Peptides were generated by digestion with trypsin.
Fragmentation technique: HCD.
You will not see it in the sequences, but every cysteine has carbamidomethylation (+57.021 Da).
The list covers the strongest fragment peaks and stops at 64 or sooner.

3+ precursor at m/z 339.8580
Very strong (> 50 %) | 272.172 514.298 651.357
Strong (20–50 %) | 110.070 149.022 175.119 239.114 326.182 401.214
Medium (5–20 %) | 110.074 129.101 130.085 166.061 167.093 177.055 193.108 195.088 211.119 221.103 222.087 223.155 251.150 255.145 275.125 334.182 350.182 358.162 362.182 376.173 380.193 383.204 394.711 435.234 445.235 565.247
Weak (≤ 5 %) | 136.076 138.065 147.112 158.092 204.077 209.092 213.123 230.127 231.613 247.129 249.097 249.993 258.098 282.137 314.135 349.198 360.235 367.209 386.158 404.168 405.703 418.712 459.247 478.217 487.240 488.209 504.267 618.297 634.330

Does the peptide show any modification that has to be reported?
No reportable modification.

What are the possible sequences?
KTHHIEPR (99%)

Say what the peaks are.
| m/z | ion |
|---|---|
| 272.17 | y2 |
| 651.36 | y5 |
| 514.30 | y4 |
| 239.11 | internal-TH |
| 326.18 | y5++ |
| 110.07 | imm. H |
| 401.21 | y3 |
| 175.12 | y1 |
| 445.24 | y7++ |
| 394.71 | y6++ |
| 255.15 | y2-NH3 |
| 362.18 | internal-HIE-H2O |
| 376.17 | internal-THH |
| 223.16 | internal-HI-CO |
| 221.10 | internal-TH-H2O |
| 383.20 | y3-H2O |
| 275.13 | internal-HH |
| 251.15 | internal-HI |
| 211.12 | internal-TH-CO |
| 380.19 | internal-HIE |
| 350.18 | b3-NH3 |
| 358.16 | internal-THH-H2O |
| 334.18 | precursor-NH3+++ |
| 504.27 | b4 |
| 247.13 | internal-HH-CO |
| 367.21 | b3 |
| 487.24 | b4-NH3 |
| 158.09 | y1-NH3 |
| 213.12 | b2-NH3 |
| 634.33 | y5-NH3 |
| 349.20 | b3-H2O |

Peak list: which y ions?
y1, y2, y3, y4, y5, y6 and y7.